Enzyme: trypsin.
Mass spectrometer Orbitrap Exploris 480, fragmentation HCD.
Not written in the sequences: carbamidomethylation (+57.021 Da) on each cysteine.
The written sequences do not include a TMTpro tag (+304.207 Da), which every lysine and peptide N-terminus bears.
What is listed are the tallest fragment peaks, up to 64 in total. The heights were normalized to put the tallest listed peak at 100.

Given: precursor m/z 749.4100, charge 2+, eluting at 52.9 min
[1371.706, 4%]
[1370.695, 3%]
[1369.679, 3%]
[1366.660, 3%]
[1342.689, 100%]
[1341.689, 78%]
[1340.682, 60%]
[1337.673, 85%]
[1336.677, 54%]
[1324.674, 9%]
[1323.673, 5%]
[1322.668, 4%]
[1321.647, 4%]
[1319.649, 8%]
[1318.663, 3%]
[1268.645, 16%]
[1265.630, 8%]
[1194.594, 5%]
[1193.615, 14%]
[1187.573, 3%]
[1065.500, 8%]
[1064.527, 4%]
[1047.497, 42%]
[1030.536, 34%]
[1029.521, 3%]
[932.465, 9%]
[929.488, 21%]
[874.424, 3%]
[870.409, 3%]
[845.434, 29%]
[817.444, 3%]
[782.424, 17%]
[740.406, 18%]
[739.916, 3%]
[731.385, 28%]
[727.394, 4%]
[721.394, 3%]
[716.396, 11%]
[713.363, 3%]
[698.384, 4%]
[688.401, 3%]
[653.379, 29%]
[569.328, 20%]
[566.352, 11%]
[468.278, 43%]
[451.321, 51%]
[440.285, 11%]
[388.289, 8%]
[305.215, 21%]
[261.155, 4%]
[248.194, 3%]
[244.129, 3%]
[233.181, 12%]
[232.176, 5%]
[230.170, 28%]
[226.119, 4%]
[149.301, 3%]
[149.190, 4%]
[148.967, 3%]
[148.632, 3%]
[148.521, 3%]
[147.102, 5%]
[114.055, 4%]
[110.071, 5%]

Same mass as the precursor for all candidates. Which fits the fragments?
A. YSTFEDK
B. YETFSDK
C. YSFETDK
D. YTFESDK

D fits best. Matched fragment ions of the b and y series: 6 for A, 9 for B, 6 for C and 12 for D.

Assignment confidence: firm
Peak assignments: 451.321: y1, 566.352: y2, 653.379: y3, 782.424: y4, 929.488: y5, 1030.536: y6, 468.278: b1, 569.328: b2, 716.396: b3, 845.434: b4, 932.465: b5, 1047.497: b6, 698.384: b3-H2O, 440.285: a1, 688.401: a3, 817.444: a4, 740.406: prec-H2O²⁺, 305.215: whole tag